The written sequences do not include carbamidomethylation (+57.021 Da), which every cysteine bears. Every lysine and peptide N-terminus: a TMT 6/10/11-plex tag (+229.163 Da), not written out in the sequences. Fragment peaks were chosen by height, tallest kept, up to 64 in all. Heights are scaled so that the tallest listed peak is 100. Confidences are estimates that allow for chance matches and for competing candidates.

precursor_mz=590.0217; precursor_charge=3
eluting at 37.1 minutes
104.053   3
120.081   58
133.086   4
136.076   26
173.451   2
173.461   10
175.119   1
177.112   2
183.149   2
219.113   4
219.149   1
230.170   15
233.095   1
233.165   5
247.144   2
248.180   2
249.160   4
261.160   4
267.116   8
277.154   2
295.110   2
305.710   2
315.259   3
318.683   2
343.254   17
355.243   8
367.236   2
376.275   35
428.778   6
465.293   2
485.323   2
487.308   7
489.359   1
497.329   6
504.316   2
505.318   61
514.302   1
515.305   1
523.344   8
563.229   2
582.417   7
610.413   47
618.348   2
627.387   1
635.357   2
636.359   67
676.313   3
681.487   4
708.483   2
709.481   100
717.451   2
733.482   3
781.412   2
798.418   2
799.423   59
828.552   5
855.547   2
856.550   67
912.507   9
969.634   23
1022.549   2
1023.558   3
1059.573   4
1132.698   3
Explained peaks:
376.275  y1 +K
505.318  y2 +E
636.359  y3 +M
318.683  y3++
799.423  y4 +Y
912.507  y5 +L
1059.573  y6 +F
343.254  b1 +L
497.329  b3 +PG
610.413  b4 +L
709.481  b5 +V
856.550  b6 +F
969.634  b7 +L
1132.698  b8 +Y
487.308  y2-H2O
618.348  y3-H2O
781.412  y4-H2O
315.259  a1
582.417  a4
681.487  a5
828.552  a6
219.149  int. VF-CO
233.165  int. FL-CO
247.144  int. VF
249.160  int. LY-CO
261.160  int. FL
267.116  int. YM-CO
277.154  int. LY
295.110  int. YM
367.236  int. PGLV
514.302  int. PGLVF
627.387  int. PGLVFL
104.053  immonium M
120.081  immonium F
136.076  immonium Y
230.170  intact tag
Top hit: LPGLVFLYMEK (almost certain)
Calculated monoisotopic mass: 1767.0410 Da | Error: +1.3 ppm | Matched intensity: 89% | Backbone bonds with an ion: 9 of 10 | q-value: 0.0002 | Source protein: Prolargin (PRELP, P51888) | Location: 149-159 | Protein's organism: Homo sapiens | Stretches of unproven order: P2-G3

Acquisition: Sample from Homo sapiens. The proteins underwent trypsin digestion. Fragmentation was carried out by HCD, with Orbitrap Fusion as the instrument.